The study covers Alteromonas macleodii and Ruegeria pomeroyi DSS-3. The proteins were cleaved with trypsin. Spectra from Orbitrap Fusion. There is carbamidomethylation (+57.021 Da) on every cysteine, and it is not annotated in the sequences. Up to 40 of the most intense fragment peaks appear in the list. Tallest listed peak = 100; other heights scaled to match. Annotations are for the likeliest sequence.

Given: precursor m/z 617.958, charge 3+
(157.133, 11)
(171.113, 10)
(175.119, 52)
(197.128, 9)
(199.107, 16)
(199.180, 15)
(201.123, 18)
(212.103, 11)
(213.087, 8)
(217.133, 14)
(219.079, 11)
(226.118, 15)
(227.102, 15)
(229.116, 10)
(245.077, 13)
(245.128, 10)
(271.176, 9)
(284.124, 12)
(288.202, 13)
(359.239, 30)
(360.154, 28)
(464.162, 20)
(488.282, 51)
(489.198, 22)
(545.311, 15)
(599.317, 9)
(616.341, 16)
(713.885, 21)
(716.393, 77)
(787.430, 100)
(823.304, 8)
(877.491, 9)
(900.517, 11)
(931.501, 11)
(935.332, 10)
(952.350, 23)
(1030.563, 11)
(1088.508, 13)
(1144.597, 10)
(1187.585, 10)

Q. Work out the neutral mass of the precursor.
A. It comes to 1850.852 Da, via (m/z − 1.00728) × 3.

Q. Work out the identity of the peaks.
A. {"y1": 175.119, "y2": 288.202, "y3": 359.239, "y4": 488.282, "y6": 716.393, "y7": 787.430, "y8": 900.517, "b2": 219.079, "b4": 464.162, "b7": 823.304, "b8": 952.350, "y2-NH3": 271.176, "y5-H2O": 599.317, "b8-NH3": 935.332, "int(AV)": 171.113, "int(VE-CO)": 201.123, "int(NP)": 212.103, "int(PF-CO)": 217.133, "int(VE)": 229.116, "int(DE)": 245.077, "int(PF)": 245.128, "int(PFD)": 360.154, "int(PFDE)": 489.198}

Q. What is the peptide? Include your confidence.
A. MSMNPFDEIAVEEAIR [99%]